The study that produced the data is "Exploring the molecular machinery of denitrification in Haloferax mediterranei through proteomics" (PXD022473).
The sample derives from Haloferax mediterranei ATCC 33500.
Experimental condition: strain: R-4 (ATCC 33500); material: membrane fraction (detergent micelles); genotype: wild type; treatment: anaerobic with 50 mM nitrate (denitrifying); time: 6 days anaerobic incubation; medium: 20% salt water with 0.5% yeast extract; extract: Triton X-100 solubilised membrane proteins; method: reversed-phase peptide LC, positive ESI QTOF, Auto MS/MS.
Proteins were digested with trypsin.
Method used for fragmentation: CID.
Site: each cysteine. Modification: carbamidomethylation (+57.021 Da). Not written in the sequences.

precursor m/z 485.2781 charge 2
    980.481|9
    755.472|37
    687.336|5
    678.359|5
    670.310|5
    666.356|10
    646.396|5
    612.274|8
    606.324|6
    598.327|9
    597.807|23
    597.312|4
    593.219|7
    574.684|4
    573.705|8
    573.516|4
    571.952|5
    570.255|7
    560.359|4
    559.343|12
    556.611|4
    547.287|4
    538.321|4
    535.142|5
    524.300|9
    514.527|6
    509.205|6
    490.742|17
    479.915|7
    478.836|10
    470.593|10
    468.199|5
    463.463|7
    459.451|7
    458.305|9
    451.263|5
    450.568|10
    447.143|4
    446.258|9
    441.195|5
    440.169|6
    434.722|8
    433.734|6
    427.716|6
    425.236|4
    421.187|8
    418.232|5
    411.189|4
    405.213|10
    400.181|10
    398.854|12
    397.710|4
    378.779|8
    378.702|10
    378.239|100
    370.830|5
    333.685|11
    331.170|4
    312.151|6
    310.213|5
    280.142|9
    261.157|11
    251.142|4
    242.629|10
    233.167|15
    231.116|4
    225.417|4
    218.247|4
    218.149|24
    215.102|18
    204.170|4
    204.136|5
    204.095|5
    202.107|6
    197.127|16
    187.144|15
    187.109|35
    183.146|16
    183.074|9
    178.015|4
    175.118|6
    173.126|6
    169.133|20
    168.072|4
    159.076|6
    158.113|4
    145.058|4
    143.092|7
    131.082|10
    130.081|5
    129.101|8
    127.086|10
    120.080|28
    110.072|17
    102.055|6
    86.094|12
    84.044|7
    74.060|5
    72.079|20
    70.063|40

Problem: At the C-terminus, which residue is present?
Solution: Lysine, symbol K.

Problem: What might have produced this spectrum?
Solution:
1) DVPVLLDAK	high

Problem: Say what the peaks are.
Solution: 70.063 [imm P]; 72.079 [imm V]; 86.094 [imm L/I]; 129.101 [y(1)-H2O]; 187.109 [a(2)]; 215.102 [b(2)]; 218.149 [y(2)]; 310.213 [int(PVL)]; 312.151 [b(3)]; 378.239 [y(7)^2+]; 446.258 [y(4)]; 524.300 [b(5)]; 538.321 [int(PVLLD)]; 559.343 [y(5)]; 755.472 [y(7)]

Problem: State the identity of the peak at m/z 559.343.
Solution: mz=559.343; ion=y(5); description=the last 5 residues (LLDAK), charge 1+

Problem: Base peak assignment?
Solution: m/z 378.239 is identified as y(7)^2+, representing the last 7 residues (PVLLDAK), charge 2+.

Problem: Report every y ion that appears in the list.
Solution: y2, y4, y5 and y7.

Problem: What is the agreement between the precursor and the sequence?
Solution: Against the calculated m/z of 485.2844, the error is -13.0 ppm.